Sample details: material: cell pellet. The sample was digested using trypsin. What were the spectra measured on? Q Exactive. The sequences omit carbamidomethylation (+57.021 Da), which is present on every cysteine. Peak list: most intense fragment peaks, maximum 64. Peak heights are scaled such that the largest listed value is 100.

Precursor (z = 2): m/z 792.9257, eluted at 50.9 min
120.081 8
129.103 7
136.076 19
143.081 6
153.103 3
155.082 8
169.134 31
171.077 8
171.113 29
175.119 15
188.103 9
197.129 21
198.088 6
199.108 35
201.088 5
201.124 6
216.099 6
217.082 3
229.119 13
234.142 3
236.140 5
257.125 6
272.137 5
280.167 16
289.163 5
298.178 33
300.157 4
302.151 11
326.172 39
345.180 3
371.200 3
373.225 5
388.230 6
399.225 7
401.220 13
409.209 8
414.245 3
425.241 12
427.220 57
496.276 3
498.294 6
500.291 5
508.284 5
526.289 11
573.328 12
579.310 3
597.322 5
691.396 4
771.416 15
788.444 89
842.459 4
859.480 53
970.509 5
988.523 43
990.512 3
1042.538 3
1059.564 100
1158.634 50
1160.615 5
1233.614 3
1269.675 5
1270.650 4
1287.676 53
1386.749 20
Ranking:
1. TPVEVAEAPGFVVNR | very strong
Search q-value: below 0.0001
From protein: 3-hydroxybutyryl-CoA dehydrogenase (hbd, A0A0B7GU11)
Location: 172-186
Precursor neutral mass: 1583.837 Da
Stretches of unproven order: T1-P2, G10-V12
Identified fragments:
m/z 1059.564: y10
m/z 788.444: y7
m/z 427.220: b4
m/z 1287.676: y12
m/z 859.480: y8
m/z 1158.634: y11
m/z 988.523: y9
m/z 326.172: internal-PVE
m/z 199.108: b2
m/z 298.178: b3
m/z 169.134: internal-PV-CO
m/z 171.113: a2
m/z 197.129: internal-PV
m/z 1386.749: y13
m/z 280.167: b3-H2O
m/z 175.119: y1
m/z 771.416: y7-NH3
m/z 401.220: internal-PGFV
m/z 229.119: internal-VE
m/z 425.241: internal-PVEV
m/z 302.151: internal-PGF
m/z 526.289: b5
m/z 120.081: F immonium
m/z 409.209: b4-H2O
m/z 155.082: internal-PG
m/z 399.225: a4
m/z 201.124: internal-VE-CO
m/z 388.230: y3
m/z 498.294: a5
m/z 500.291: internal-PGFVV
m/z 272.137: y2-NH3
m/z 1269.675: y12-H2O
m/z 201.088: internal-AE
m/z 289.163: y2
m/z 970.509: y9-H2O
m/z 597.322: b6
m/z 508.284: b5-H2O
m/z 691.396: y6
m/z 300.157: internal-EVA
m/z 842.459: y8-NH3
m/z 1270.650: y12-NH3
m/z 371.200: y3-NH3
m/z 496.276: internal-PVEVA
m/z 579.310: b6-H2O
m/z 1042.538: y10-NH3